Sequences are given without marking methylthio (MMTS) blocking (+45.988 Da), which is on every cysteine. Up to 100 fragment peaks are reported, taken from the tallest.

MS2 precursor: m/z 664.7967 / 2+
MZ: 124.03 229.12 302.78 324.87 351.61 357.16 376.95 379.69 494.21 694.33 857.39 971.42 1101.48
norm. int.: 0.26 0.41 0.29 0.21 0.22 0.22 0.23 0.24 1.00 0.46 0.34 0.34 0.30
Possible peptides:
1. IDENYSLPTCK (confidence 99%)
Error: +0.0 ppm
Explained intensity: 57%
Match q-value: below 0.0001
Neutral mass: 1327.579 Da
Order not fixed by the main ion series: I1-D2, S6-L7, P8-K11
Labelled peaks: 494.21 (y4+), 694.33 (y6+), 857.39 (y7+), 971.42 (y8+), 229.12 (b2+)

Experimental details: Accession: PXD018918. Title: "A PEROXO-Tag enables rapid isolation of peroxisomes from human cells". Species sampled: Homo sapiens. Conditions of this sample: strain: HEK293T; material: whole-cell lysate; extract: none (whole-cell digest); pool: Control-PEROXO and HA-PEROXO cells combined, high pH fractionated. The peptides result from digestion with trypsin. The peptides were measured on Q Exactive HF-X.